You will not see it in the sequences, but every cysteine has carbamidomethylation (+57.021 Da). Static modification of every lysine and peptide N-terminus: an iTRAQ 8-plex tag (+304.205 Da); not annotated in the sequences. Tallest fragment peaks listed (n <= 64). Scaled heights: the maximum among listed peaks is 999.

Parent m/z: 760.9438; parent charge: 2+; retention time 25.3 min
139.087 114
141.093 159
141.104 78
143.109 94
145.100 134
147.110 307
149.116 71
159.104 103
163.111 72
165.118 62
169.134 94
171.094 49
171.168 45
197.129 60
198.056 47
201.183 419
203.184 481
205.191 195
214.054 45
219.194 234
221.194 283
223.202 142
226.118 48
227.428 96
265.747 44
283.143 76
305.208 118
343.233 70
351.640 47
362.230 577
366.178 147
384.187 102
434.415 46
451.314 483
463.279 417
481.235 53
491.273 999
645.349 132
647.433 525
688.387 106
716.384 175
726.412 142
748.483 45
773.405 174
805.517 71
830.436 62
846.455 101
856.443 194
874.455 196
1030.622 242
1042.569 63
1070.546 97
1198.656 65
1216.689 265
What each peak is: y1 +K 451.314; y3 +PV 647.433; y4 +T 748.483; y5 +G 805.517; y8 +PGA 1030.622; b1 +G 362.230; b2 +E 491.273; b4 +PG 645.349; b5 +A 716.384; b6 +G 773.405; b7 +T 874.455; b7-18 856.443; a2 463.279; a5 688.387; a7 846.455; int(PV-28) 169.134; int(PV) 197.129; int(PGA) 226.118; int(PGAGT) 384.187; int(PGAGTP) 481.235
Likeliest peptide: GEPGAGTPVK
Reliability: 0.99
Modified residues: only the fixed ones
Monoisotopic mass: 1519.8820 Da
Precursor error: -5.9 ppm
Source protein: 5-oxoprolinase, ATP-hydrolysing (OPLAH, A0A452EWT7)
Species: Capra hircus

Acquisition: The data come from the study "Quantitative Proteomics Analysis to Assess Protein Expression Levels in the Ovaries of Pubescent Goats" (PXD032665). Sample: Capra hircus. Sample conditions: strain: Anhui white goat; material: ovary; itraq mix: prepubertal and pubertal ovaries. The digestion used trypsin. The mass spectrometer was Q Exactive HF.